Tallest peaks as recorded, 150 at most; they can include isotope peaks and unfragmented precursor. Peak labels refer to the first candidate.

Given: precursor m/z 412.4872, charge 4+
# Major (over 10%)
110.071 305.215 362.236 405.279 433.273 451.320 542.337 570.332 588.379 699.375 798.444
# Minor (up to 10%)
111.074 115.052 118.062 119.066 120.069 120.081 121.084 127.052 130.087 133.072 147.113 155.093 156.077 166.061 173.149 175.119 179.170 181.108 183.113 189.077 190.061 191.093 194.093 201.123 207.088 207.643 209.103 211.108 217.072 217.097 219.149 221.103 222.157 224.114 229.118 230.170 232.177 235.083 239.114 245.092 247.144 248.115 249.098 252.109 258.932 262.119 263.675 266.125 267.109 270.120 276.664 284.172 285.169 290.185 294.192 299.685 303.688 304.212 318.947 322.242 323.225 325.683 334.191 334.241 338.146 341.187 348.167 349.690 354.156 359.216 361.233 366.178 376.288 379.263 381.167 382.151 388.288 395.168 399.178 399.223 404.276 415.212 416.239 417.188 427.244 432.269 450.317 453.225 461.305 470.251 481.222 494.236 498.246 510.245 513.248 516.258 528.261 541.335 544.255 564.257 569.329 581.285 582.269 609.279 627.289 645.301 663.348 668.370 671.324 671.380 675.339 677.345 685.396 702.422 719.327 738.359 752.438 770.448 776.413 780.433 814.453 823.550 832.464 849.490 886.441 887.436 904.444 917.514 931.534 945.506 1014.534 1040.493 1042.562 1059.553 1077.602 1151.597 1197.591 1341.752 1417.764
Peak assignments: y1 at 451.32, y2 at 588.38, y3 at 702.42, y4 at 849.49, y6 at 1077.60, b1 at 362.24, b2 at 433.27, b3 at 570.33, b4 at 699.38, b5 at 798.44, b6 at 945.51, b7 at 1059.55, y3-17 at 685.40, y4-17 at 832.46, y5-17 at 931.53, b3-18^2 at 276.66, b4-18^2 at 341.19, b5-18 at 780.43, a1 at 334.24, a2 at 405.28, a3 at 542.34, a4 at 671.38, a5 at 770.45, a6 at 917.51, int. AH-28 at 181.11, int. EV-28 at 201.12, int. AH at 209.10, int. EV-18 at 211.11, int. VF-28 at 219.15, int. NH-28 at 224.11, int. EV at 229.12, int. HE-28 at 239.11, int. VF at 247.14, int. HE-18 at 249.10, int. NH at 252.11, int. FN at 262.12, int. HE at 267.11, int. AHE at 338.15, int. HEV-18 at 348.17, int. HEV at 366.18, int. FNH at 399.18, int. VFNH at 498.25, int. HEVF at 513.25, immonium H at 110.07, immonium F at 120.08, cleaved tag at 305.22, immonium H 13C at 111.07, immonium F 13C at 121.08
Peptide: (tmtpro)-GAHEVFNHK(tmtpro), firm
Mods: a TMTpro tag on the N-terminus and a TMTpro tag on K9; Calculated mass: 1645.9186 Da; Precursor mass error: +0.7 ppm; Bonds covered: 8 of 8; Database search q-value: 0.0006; Species: Mus musculus; Measured neutral mass: 1645.920 Da

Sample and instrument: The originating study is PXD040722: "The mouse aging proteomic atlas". This sample is of Mus musculus origin. The sample: strain: C57BL/6J; genotype: wild type; mixed in run: ages 6, 15, 24 and 30 months. Protease used: trypsin. Acquisition instrument: Orbitrap Fusion Lumos.